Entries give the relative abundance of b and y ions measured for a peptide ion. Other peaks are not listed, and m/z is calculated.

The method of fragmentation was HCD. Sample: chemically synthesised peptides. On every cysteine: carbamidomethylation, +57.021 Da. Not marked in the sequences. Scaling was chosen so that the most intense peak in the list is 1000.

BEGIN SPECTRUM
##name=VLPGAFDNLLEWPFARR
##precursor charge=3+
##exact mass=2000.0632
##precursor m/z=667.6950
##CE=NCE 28
MZ, rel. int., ion
175.119, 27, y1
213.160, 145, b2
323.693, 7, y5^2
416.732, 63, y6^2
537.796, 17, y8^2
594.338, 8, y9^2
646.378, 16, y5
651.359, 149, y10^2
708.873, 70, y11^2
782.407, 124, y12^2
817.926, 143, y13^2
832.458, 17, y6
846.436, 436, y14^2
894.963, 1000, y15^2
END SPECTRUM

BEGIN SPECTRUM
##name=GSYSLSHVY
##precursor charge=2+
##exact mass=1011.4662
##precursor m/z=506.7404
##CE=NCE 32
MZ, rel. int., ion
145.061, 224, b2
182.081, 612, y1
281.150, 112, y2
395.156, 77, b4
418.208, 387, y3
505.241, 507, y4
618.325, 400, y5
705.357, 1000, y6
868.420, 216, y7
END SPECTRUM

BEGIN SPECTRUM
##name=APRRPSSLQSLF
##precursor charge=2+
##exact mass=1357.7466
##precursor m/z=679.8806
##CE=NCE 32
MZ, rel. int., ion
166.086, 875, y1
279.170, 200, y2
325.198, 125, b3
376.712, 163, b7^2
433.254, 305, b8^2
481.299, 376, b4
497.283, 634, b9^2
540.799, 632, b10^2
595.836, 270, y10^2
597.341, 1000, b11^2
644.362, 278, y11^2
665.384, 347, b6
878.462, 164, y8
END SPECTRUM

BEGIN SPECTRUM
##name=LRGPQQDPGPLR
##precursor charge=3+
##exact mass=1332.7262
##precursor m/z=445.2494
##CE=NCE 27
MZ, rel. int., ion
175.119, 61, y1
193.132, 9, y3^2
270.169, 411, y5^2
270.192, 36, b2
276.666, 107, b5^2
288.203, 9, y2
327.214, 21, b3
327.682, 31, y6^2
340.696, 48, b6^2
385.256, 82, y3
391.711, 15, y7^2
398.209, 225, b7^2
424.267, 12, b4
442.277, 162, y4
446.735, 9, b8^2
475.246, 13, b9^2
532.778, 12, y10^2
539.330, 1000, y5
552.325, 257, b5
654.357, 91, y6
680.384, 42, b6
782.416, 38, y7
795.411, 170, b7
END SPECTRUM

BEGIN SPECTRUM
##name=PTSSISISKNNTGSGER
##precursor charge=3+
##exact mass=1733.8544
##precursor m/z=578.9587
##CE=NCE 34
MZ, rel. int., ion
175.119, 203, y1
181.095, 212, y3^2
199.108, 596, b2
286.140, 110, b3
304.162, 13, y2
361.183, 73, y3
373.172, 198, b4
417.689, 10, y8^2
448.215, 105, y4
451.253, 13, b9^2
481.736, 221, y9^2
486.256, 67, b5
505.237, 583, y5
508.275, 19, b10^2
525.252, 472, y10^2
565.296, 21, b11^2
573.288, 276, b6
581.794, 180, y11^2
606.284, 385, y6
625.310, 823, y12^2
644.331, 18, b13^2
681.852, 273, y13^2
716.357, 46, b15^2
720.327, 442, y7
725.368, 379, y14^2
768.884, 1000, y15^2
773.404, 16, b8
819.408, 879, y16^2
834.370, 817, y8
901.499, 32, b9
962.465, 229, y9
1049.497, 629, y10
1162.581, 114, y11
1249.613, 220, y12
1362.697, 18, y13
END SPECTRUM

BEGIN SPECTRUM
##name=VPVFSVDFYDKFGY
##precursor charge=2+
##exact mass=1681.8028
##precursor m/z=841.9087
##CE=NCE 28
MZ, rel. int., ion
182.081, 130, y1
197.128, 887, b2
239.103, 161, y2
296.197, 475, b3
386.171, 168, y3
443.265, 291, b4
514.266, 224, y4
530.297, 208, b5
649.327, 30, b11^2
694.314, 34, y11^2
722.861, 222, b12^2
743.848, 19, y12^2
744.393, 199, b7
751.372, 195, b13^2
792.374, 1000, y13^2
891.461, 91, b8
939.425, 198, y7
1054.452, 354, y8
1153.520, 149, y9
1169.551, 158, b10
1240.552, 330, y10
1297.646, 78, b11
1387.620, 397, y11
1444.715, 35, b12
1486.689, 148, y12
1501.736, 18, b13
1583.742, 42, y13
END SPECTRUM

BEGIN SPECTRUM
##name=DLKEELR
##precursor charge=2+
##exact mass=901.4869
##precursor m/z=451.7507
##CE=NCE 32
MZ, rel. int., ion
175.119, 143, y1
229.118, 56, b2
288.203, 369, y2
337.695, 674, y5^2
357.213, 14, b3
394.237, 407, y6^2
417.246, 242, y3
486.256, 37, b4
546.288, 1000, y4
615.298, 22, b5
674.383, 593, y5
728.383, 3, b6
787.467, 7, y6
END SPECTRUM

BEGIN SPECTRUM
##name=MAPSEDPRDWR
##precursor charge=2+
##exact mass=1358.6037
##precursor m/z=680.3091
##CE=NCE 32
MZ, rel. int., ion
175.119, 78, y1
203.085, 24, b2
361.198, 1000, y2
365.193, 762, y5^2
422.707, 9, y6^2
476.225, 19, y3
579.270, 176, y9^2
614.789, 40, y10^2
631.239, 36, b6
729.379, 168, y5
844.406, 8, y6
884.393, 6, b8
999.420, 457, b9
1157.533, 28, y9
END SPECTRUM

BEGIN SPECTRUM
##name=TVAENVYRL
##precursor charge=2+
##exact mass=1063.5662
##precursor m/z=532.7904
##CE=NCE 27
MZ, rel. int., ion
132.102, 15, y1
201.123, 323, b2
272.160, 72, b3
288.203, 29, y2
401.203, 52, b4
432.732, 25, y7^2
451.266, 103, y3
467.243, 14, b8^2
482.267, 9, y8^2
515.246, 8, b5
550.335, 45, y4
614.314, 13, b6
664.378, 157, y5
777.378, 5, b7
793.420, 159, y6
864.457, 1000, y7
963.526, 17, y8
END SPECTRUM

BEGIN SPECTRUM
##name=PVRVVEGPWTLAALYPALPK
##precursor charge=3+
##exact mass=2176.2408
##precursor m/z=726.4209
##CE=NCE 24
MZ, rel. int., ion
147.113, 43, y1
197.128, 33, b2
244.166, 512, y2
353.230, 53, b3
357.250, 43, y3
369.219, 18, b7^2
417.745, 67, b8^2
428.287, 22, y4
436.766, 16, y8^2
452.298, 27, b4
510.785, 235, b9^2
525.340, 565, y5
528.826, 17, y10^2
551.366, 72, b5
561.309, 768, b10^2
617.851, 366, b11^2
653.369, 842, b12^2
680.409, 234, b6
688.403, 937, y6
688.888, 702, b13^2
737.430, 89, b7
745.430, 182, b14^2
801.487, 694, y7
826.962, 65, b15^2
872.524, 1000, y8
911.007, 44, b17^2
943.561, 902, y9
967.549, 48, b18^2
1020.562, 160, b9
1056.645, 150, y10
1121.610, 144, b10
1157.693, 60, y11
1234.694, 33, b11
1305.731, 32, b12
1376.769, 30, b13
END SPECTRUM